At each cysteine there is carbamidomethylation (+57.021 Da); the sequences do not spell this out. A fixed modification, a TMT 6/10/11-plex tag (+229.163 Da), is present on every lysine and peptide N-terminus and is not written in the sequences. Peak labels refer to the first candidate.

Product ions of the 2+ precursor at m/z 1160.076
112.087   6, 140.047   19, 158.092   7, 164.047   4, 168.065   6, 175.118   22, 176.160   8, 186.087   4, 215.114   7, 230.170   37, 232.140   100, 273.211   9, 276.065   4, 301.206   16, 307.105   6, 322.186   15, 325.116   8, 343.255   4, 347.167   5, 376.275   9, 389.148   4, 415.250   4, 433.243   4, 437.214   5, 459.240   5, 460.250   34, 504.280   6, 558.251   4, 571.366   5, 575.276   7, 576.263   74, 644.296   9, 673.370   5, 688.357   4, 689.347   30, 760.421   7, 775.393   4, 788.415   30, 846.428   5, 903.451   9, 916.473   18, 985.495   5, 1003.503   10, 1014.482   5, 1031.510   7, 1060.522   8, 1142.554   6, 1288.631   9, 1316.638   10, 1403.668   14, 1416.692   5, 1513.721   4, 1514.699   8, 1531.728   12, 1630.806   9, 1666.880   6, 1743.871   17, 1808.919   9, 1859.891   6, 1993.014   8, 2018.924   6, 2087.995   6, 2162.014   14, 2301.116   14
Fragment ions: 112.087 R-NH3 immonium | 158.092 y1-NH3 | 175.118 y1 | 186.087 internal-QG | 215.114 y2-NH3 | 230.170 whole tag | 232.140 y2 | 273.211 a1 | 276.065 internal-CD | 301.206 b1 | 347.167 y3 | 389.148 internal-CDL | 433.243 a2 | 460.250 y4 | 558.251 b3-H2O | 575.276 y5 | 576.263 b3 | 688.357 y6 | 689.347 b4 | 760.421 a5 | 775.393 y7 | 788.415 b5 | 846.428 y8 | 903.451 y9 | 916.473 b6 | 985.495 b7-H2O | 1003.503 b7 | 1014.482 y10-NH3 | 1031.510 y10 | 1060.522 b8 | 1142.554 b9-NH3 | 1288.631 b10 | 1316.638 y13 | 1403.668 y14 | 1416.692 b11 | 1513.721 y15-H2O | 1514.699 y15-NH3 | 1531.728 y15 | 1630.806 y16 | 1743.871 y17 | 1859.891 b16 | 2018.924 y19 | 2087.995 b18
Call: ACDLVQSGVEQGASLDLDGR
Estimated confidence: 0.99
Modifications: only the fixed ones | Monoisotopic mass: 2318.1375 Da | Explained intensity: 78% | Bonds covered: 17 of 19 | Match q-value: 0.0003 | From protein: methylmalonate-semialdehyde dehydrogenase (CoA acylating) (NEMVEDRAFT_v1g177644, A7RGP1) | Protein positions: 363-382 | Organism: Nematostella vectensis | Measured neutral mass: 2318.137 Da | Residues the ladder does not order: C2-D3, V9-E10

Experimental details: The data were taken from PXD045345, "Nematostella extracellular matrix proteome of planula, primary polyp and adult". The sample material stems from Nematostella vectensis. Experimental condition: material: decellularized mesoglea (extracellular matrix). The peptides result from digestion with trypsin. The mass spectrometer used for acquisition was Q Exactive.